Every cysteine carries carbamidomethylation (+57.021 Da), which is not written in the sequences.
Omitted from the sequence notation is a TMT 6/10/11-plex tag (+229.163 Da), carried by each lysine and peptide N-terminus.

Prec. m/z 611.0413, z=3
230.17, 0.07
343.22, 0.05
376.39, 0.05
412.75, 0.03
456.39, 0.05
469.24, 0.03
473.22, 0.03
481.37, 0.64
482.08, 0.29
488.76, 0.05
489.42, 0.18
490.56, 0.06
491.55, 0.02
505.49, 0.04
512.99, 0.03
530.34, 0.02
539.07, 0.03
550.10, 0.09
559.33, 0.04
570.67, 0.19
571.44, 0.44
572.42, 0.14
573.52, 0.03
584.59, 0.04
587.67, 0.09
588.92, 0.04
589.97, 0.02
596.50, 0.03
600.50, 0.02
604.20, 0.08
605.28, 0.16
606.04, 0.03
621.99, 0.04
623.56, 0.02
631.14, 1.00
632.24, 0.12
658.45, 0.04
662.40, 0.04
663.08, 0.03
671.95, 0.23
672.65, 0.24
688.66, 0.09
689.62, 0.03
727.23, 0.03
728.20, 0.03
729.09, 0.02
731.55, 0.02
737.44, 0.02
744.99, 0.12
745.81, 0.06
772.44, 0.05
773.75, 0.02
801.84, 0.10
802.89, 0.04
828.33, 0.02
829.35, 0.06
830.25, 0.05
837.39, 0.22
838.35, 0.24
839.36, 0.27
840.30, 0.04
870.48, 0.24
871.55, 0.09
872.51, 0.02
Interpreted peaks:
m/z 343.22: b1
m/z 376.39: y1
m/z 456.39: b2
m/z 481.37: y4(2+)
m/z 489.42: y2
m/z 490.56: y2 M+1
m/z 539.07: y5(2+)
m/z 571.44: b3
m/z 572.42: b3 M+1
m/z 587.67: y6(2+)
m/z 604.20: y3
m/z 631.14: y7(2+)
m/z 658.45: b4
m/z 671.95: b8(2+)
m/z 688.66: y8(2+)
m/z 744.99: y9(2+)
m/z 870.48: b6
m/z 871.55: b6 M+1
Top hit: ILDSPDKDLK (0.99)
PTMs: only the fixed ones; Formula: C74[13C]12H146N15[15N]3O24; Monoisotopic mass: 1830.1071 Da; Cleavages seen: 9 of 9; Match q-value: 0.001; Protein's organism: Sparus aurata; Residues the ladder does not order: none

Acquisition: The specimen is from Sparus aurata. Protease: trypsin. Fragmentation by CID. Fragment tolerance: 0.5 m/z.